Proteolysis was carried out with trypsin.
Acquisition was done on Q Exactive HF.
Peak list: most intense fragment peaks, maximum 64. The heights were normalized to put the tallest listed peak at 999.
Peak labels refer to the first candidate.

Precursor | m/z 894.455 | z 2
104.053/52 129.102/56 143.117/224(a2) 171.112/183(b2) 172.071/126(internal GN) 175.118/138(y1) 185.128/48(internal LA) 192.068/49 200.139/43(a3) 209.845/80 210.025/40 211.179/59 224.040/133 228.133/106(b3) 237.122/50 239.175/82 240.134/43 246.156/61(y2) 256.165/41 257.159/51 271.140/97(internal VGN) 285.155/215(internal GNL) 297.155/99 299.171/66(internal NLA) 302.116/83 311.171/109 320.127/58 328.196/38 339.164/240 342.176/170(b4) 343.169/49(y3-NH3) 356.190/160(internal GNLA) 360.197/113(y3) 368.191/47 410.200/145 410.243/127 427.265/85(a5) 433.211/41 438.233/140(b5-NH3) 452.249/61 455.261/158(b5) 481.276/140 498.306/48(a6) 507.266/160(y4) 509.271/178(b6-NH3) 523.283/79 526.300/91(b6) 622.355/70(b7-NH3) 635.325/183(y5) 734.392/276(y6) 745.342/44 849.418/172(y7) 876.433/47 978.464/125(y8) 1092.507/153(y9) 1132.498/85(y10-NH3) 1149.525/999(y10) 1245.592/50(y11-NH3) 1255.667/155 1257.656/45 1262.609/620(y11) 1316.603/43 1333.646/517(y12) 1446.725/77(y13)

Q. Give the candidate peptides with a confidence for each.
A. AVGNLALGNEDVQFNAR
Chance of being right: 0.99

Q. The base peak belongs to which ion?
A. The peak at m/z 1149.525 is the ion y10, which here means the last 10 residues (GNEDVQFNAR), charge 1+.

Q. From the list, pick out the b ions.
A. b2, b3, b4, b5 and b6.